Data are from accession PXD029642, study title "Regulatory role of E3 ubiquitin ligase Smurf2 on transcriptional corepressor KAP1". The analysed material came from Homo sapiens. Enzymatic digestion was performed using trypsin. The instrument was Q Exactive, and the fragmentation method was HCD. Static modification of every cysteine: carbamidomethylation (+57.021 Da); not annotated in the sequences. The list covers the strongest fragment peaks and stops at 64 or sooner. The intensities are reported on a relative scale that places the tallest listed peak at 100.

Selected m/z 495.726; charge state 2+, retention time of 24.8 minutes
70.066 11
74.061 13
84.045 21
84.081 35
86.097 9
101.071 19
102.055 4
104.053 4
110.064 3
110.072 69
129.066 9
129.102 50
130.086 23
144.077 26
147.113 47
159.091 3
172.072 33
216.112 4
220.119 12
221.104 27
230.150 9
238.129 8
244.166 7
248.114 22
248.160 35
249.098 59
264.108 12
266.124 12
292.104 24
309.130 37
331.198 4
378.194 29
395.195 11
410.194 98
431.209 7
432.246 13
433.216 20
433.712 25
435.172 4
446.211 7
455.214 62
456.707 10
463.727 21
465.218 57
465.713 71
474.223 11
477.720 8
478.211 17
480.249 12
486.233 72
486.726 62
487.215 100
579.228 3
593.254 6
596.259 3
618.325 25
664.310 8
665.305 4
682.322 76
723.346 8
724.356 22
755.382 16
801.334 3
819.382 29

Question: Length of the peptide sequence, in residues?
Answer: A total of 7 residues.

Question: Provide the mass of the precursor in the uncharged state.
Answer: Subtract 1.00728 from the m/z and multiply the result by 2: 989.437 Da.

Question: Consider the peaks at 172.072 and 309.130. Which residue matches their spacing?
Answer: Peak-to-peak difference 137.058; matches histidine (H), residue mass 137.059.

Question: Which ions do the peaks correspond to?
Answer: 147.113 -> y1 +K, 248.160 -> y2 +T, 395.195 -> y3 +M[Oxidation], 682.322 -> y5 +WT, 819.382 -> y6 +H, 410.194 -> y6^2+, 172.072 -> b1 +[Carbamyl]-Q, 309.130 -> b2 +H, 596.259 -> b4 +WT, 129.102 -> y1-18, 130.086 -> y1-17, 230.150 -> y2-18, 331.198 -> y3-64, 432.246 -> y4-64, 618.325 -> y5-64, 664.310 -> y5-18, 755.382 -> y6-64, 378.194 -> y6-64^2+, 292.104 -> b2-17, 579.228 -> b4-17, 144.077 -> a1, 463.727 -> precursor-64^2+, 486.726 -> precursor-18^2+, 487.215 -> precursor-17^2+, 435.172 -> int WTM[Oxidation], 74.061 -> immonium T, 84.045 -> immonium Q-17, 84.081 -> immonium K-17, 101.071 -> immonium Q, 104.053 -> immonium M, 110.072 -> immonium H, 159.091 -> immonium W

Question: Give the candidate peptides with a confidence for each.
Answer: [Carbamyl]-QHWTM[Oxidation]TK
Confidence: 0.85

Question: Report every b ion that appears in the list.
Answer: b1, b2 and b4.

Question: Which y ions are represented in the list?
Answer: y1, y2, y3, y5 and y6.

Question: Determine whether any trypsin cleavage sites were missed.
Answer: The peptide contains none.

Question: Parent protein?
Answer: Transcription intermediary factor 1-beta (TRIM28, Q13263), residues 331 to 337.